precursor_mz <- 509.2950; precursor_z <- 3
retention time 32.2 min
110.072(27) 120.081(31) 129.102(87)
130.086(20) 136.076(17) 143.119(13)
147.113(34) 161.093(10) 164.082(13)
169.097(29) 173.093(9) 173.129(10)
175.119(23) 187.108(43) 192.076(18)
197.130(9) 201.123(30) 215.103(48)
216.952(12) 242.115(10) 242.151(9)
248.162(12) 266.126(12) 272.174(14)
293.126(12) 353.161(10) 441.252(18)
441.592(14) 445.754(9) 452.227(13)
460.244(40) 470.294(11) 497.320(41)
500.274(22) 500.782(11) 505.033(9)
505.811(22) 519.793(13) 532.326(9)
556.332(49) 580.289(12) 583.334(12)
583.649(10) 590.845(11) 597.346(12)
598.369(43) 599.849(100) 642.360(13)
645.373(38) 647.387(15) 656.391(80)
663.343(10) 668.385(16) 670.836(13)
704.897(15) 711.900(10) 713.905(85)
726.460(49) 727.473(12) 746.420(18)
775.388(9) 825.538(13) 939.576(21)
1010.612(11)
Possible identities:
1) VDLSTANVKTPKPR (confidence 0.99)
PTMs: none
Theoretical neutral mass: 1524.8624 Da
Mass error: +0.5 ppm
Peak assignments: 599.849 -> y11^2 | 713.905 -> y13^2 | 656.391 -> y12^2 | 556.332 -> y10^2 | 726.460 -> y6 | 215.103 -> b2 | 598.369 -> y5 | 187.108 -> a2 | 497.320 -> y4 | 201.123 -> LS internal | 175.119 -> y1 | 505.811 -> y9^2 | 939.576 -> y8 | 704.897 -> y13-18^2 | 647.387 -> y12-18^2 | 272.174 -> y2 | 825.538 -> y7 | 590.845 -> y11-18^2 | 1010.612 -> y9 | 470.294 -> y8^2 | 173.129 -> LS-28 internal | 173.093 -> TA internal

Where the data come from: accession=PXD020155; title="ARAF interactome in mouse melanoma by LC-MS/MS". Organism: Mus musculus. The sample: strain: NRAS-mutated mouse melanoma cells; material: cultured melanoma cells; medium: HAM F-12 with 10% fetal bovine serum; extract: anti-ARAF immunoprecipitation, on-bead tryptic digest. Protease used: trypsin. Tandem mass spectra were obtained on Q Exactive HF-X by means of HCD fragmentation.